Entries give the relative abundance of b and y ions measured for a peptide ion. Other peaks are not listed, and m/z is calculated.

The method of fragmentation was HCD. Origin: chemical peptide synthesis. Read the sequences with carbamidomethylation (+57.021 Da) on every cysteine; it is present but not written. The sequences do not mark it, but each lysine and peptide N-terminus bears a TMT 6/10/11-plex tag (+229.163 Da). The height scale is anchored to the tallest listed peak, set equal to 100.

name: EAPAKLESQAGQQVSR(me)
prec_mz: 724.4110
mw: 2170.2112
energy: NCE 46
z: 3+
mass: [189.135, 276.167, 359.213, 375.235, 430.250, 478.302, 503.294, 527.303, 534.845, 598.340, 599.366, 631.352, 642.882, 688.374, 706.911, 742.430, 759.411, 770.940, 787.447, 834.970, 871.492, 887.469, 907.010, 955.598, 974.501, 1103.544, 1216.628]
h: [49, 9, 100, 7, 49, 32, 5, 5, 13, 9, 21, 2, 9, 9, 12, 5, 9, 8, 2, 3, 4, 4, 1, 1, 13, 8, 6]
label: ["y1", "y2", "b1", "y3", "b2", "b5²⁺", "y4", "b3", "b6²⁺", "b4", "b7²⁺", "y5", "b8²⁺", "y6", "b9²⁺", "b10²⁺", "y7", "b11²⁺", "y12²⁺", "b12²⁺", "y14²⁺", "y8", "y15²⁺", "b5", "y9", "y10", "y11"]

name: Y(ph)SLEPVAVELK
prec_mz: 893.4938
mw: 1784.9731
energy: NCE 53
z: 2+
mass: [376.276, 473.200, 489.360, 560.232, 618.402, 673.316, 717.471, 788.508, 802.359, 899.411, 998.480]
h: [47, 100, 22, 85, 9, 32, 3, 3, 39, 7, 3]
label: ["y1", "b1", "y2", "b2", "y3", "b3", "y4", "y5", "b4", "b5", "b6"]

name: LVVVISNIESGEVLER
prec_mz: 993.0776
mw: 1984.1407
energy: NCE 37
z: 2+
mass: [175.119, 304.162, 343.254, 417.246, 442.323, 516.314, 541.391, 640.460, 645.357, 702.378, 753.544, 772.420, 789.410, 840.576, 918.453, 954.619, 1031.537, 1067.703, 1145.580, 1196.745, 1232.612, 1283.777, 1345.696, 1444.764, 1469.841, 1543.833, 1568.910, 1642.901, 1811.036]
h: [38, 4, 100, 6, 98, 20, 92, 74, 2, 6, 30, 3, 31, 11, 12, 12, 8, 7, 13, 6, 45, 1, 44, 42, 4, 40, 1, 29, 3]
label: ["y1", "y2", "b1", "y3", "b2", "y4", "b3", "b4", "y5", "y6", "b5", "y14²⁺", "y7", "b6", "y8", "b7", "y9", "b8", "y10", "b9", "y11", "b10", "y12", "y13", "b12", "y14", "b13", "y15", "b15"]

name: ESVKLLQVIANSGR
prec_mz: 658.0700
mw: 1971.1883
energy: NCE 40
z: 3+
mass: [175.119, 232.140, 319.172, 359.213, 433.215, 446.245, 451.789, 504.252, 508.331, 545.313, 564.873, 617.337, 628.903, 678.437, 714.448, 716.405, 734.979, 763.983, 770.497, 807.499, 844.464, 899.546, 902.571, 957.548, 1015.655, 1070.632, 1128.739, 1256.798, 1355.866, 1427.890]
h: [27, 6, 8, 25, 9, 21, 45, 26, 53, 13, 50, 29, 100, 45, 9, 28, 15, 6, 9, 19, 36, 12, 4, 28, 3, 22, 2, 3, 2, 3]
label: ["y1", "y2", "y3", "b1", "y4", "b2", "b4²⁺", "y5", "b5²⁺", "b3", "b6²⁺", "y6", "b7²⁺", "b8²⁺", "y11²⁺", "y7", "b9²⁺", "y12²⁺", "b10²⁺", "y13²⁺", "y8", "b13²⁺", "b4", "y9", "b5", "y10", "b6", "b7", "b8", "y11"]

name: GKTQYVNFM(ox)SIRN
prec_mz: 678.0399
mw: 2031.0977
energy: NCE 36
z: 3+
mass: [133.061, 287.192, 289.162, 322.728, 373.252, 402.246, 437.282, 489.278, 518.813, 568.347, 625.369, 698.903, 772.421, 783.382, 815.937, 873.556, 996.493, 1036.619]
h: [6, 3, 6, 10, 13, 10, 60, 10, 71, 56, 100, 39, 6, 3, 3, 3, 3, 3]
label: ["y1", "b1", "y2", "b2²⁺", "b3²⁺", "y3", "b4²⁺", "y4", "b5²⁺", "b6²⁺", "b7²⁺", "b8²⁺", "b9²⁺", "y6", "b10²⁺", "b4", "y8", "b5"]